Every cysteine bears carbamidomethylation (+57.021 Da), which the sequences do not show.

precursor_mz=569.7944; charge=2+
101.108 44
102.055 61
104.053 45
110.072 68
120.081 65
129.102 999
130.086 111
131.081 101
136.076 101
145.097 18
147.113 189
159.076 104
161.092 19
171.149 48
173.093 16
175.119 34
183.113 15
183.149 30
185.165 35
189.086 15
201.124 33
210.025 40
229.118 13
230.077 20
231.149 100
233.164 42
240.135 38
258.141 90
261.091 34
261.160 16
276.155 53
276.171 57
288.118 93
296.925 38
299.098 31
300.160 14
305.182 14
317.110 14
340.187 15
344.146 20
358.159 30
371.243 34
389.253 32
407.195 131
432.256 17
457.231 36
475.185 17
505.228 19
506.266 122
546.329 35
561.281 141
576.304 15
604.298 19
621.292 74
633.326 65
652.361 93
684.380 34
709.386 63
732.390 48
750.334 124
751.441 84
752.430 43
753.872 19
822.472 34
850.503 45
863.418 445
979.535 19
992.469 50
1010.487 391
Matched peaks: 101.11: a1; 102.06: immonium E; 104.05: immonium M; 120.08: immonium F; 129.10: y1-H2O; 130.09: y1-NH3; 147.11: y1; 233.16: int(FL-CO); 258.14: y2-H2O; 261.09: int(ME); 261.16: int(FL); 276.16: y2; 276.17: b2; 344.15: int(EDV); 358.16: int(LED); 371.24: b3-H2O; 389.25: b3; 407.20: y3; 457.23: int(LEDV); 475.19: int(EDVM); 505.23: int(FLED); 506.27: y4; 561.28: p-NH3(2+); 621.29: y5; 633.33: b5; 732.39: b6; 750.33: y6; 863.42: b7; 992.47: b8; 1010.49: y8
Peptide matches:
1. KFLEDVMEK | very strong
PTMs: none
Molecular formula: C51H83N11O16S
Calculated monoisotopic mass: 1137.5740 Da
Explained intensity: 69%
Bond coverage: 8 of 8
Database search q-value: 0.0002
Source protein: 60S ribosomal protein L17, putative (BN1205_105210, B9Q363)
Neutral mass: 1137.574 Da

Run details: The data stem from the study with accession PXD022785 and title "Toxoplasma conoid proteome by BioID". Sample origin: Toxoplasma gondii RH. Conditions of this sample: strain: RH Δku80 TATi; material: tachyzoites; treatment: biotin; dose: 150 µM; time: 24 h; medium: ED1 medium in human foreskin fibroblasts; extract: streptavidin pulldown. The peptides result from digestion with trypsin. Run on Q Exactive.